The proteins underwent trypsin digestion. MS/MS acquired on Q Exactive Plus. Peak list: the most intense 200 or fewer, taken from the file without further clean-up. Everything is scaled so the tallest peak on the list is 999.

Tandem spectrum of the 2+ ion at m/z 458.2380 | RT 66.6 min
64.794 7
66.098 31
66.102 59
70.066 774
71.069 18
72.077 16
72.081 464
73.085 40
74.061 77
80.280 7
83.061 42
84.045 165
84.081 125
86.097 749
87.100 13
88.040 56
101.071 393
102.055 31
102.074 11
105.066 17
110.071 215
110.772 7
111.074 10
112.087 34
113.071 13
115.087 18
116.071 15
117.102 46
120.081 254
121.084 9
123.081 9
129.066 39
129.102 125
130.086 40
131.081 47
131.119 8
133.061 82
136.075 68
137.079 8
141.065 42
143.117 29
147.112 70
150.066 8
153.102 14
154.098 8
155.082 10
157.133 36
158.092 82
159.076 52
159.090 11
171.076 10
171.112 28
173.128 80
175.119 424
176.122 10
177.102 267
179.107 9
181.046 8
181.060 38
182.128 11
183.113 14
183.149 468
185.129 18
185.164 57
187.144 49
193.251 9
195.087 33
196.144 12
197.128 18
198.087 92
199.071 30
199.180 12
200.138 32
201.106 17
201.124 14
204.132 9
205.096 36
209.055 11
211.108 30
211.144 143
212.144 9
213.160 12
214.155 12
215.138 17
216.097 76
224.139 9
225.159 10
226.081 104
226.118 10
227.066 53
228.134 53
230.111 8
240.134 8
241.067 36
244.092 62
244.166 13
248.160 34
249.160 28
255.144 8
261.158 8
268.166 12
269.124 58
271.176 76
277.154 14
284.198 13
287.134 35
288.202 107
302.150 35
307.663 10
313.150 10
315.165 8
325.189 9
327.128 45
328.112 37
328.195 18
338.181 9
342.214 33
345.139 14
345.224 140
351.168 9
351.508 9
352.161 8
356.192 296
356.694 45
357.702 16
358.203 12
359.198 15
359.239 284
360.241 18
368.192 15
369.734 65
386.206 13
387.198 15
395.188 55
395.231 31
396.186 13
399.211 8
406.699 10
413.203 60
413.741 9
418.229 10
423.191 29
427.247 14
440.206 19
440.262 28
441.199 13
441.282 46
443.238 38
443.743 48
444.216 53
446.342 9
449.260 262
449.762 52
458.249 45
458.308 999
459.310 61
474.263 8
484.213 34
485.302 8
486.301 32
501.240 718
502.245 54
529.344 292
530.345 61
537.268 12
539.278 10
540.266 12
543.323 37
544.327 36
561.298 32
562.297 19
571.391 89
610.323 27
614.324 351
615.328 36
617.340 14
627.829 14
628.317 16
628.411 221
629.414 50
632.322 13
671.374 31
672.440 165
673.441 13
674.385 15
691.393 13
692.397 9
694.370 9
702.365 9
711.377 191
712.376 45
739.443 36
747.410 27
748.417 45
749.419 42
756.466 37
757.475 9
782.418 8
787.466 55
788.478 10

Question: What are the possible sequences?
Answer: GFPLGGPDR
Confidence: confident
Lower-ranked matches: nothing close

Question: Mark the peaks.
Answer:
| m/z | ion |
|---|---|
| 70.066 | immonium P |
| 86.097 | immonium L/I |
| 501.240 | y5 |
| 175.119 | y1 |
| 614.324 | y6 |
| 356.192 | y7 2+ |
| 177.102 | a2 |
| 120.081 | immonium F |
| 711.377 | y7 |
| 158.092 | y1-NH3 |
| 88.040 | immonium D |
| 502.245 | y5 M+1 |
| 228.134 | internal LGG |
| 444.216 | y4 |
| 327.128 | internal GGPD |
| 712.376 | y7 M+1 |
| 356.694 | y7 2+ M+1 |
| 615.328 | y6 M+1 |
| 205.096 | b2 |
| 302.150 | b3 |
| 484.213 | y5-NH3 |
| 112.087 | immonium R-NH3 |
| 71.069 | immonium P M+1 |
| 387.198 | y3 |
| 87.100 | immonium L/I M+1 |
| 268.166 | internal PLG |
| 537.268 | internal PLGGPD |
| 176.122 | y1 M+1 |
| 307.663 | y6 2+ |
| 325.189 | internal PLGG |
| 121.084 | immonium F M+1 |

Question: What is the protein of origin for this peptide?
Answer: Putative RNA-binding protein 15B (Rbm15b, Q6PHZ5), residues 471 to 479; the same sequence is also encoded elsewhere (other genes: 1).

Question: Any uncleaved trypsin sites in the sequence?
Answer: It has none.

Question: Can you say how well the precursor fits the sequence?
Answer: The m/z calculates to 458.2378, so the error is +0.5 ppm.

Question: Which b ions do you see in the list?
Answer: b2 and b3.